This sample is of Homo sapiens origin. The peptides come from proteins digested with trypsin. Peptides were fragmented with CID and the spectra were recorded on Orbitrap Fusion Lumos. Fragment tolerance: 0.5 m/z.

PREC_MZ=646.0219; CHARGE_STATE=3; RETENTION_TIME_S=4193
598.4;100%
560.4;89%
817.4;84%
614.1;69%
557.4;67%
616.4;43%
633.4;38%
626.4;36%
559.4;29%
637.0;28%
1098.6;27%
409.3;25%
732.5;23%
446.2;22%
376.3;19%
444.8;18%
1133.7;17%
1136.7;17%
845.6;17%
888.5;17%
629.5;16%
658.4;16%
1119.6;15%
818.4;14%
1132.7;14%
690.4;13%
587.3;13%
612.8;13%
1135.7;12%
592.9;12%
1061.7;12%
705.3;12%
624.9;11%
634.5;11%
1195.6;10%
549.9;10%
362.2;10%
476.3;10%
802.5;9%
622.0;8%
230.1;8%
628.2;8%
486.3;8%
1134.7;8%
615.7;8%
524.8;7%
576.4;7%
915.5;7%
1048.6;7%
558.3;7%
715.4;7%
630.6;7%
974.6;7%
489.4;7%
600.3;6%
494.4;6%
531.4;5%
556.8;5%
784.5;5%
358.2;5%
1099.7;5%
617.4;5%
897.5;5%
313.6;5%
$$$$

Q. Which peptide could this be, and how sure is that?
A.
1. (+229.16)-GAQASPPPIAPYPSPTR (confidence 99%)

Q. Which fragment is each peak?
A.
* 358.2 = b_2
* 409.3 = y_7^2
* 444.8 = y_8^2
* 486.3 = b_3
* 524.8 = b_9^2
* 549.9 = y_10^2
* 557.4 = y_5 or b_4
* 560.4 = b_10^2
* 598.4 = y_11^2
* 616.4 = a_5
* 626.4 = b_5-H2O
* 690.4 = y_13^2 or b_12^2
* 817.4 = y_7
* 818.4 = y_7+i
* 888.5 = y_8
* 1048.6 = b_9
* 1098.6 = y_10
* 1099.7 = y_10+i
* 1119.6 = b_10
* 1195.6 = y_11

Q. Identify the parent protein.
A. Inhibitor of nuclear factor kappa-B kinase subunit epsilon (IKBKE, Q14164), residues 660 to 676.

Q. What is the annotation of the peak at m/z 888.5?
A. The ion y_8 gives the peak at m/z 888.5; it corresponds to the last 8 residues (APYPSPTR), charge 1+.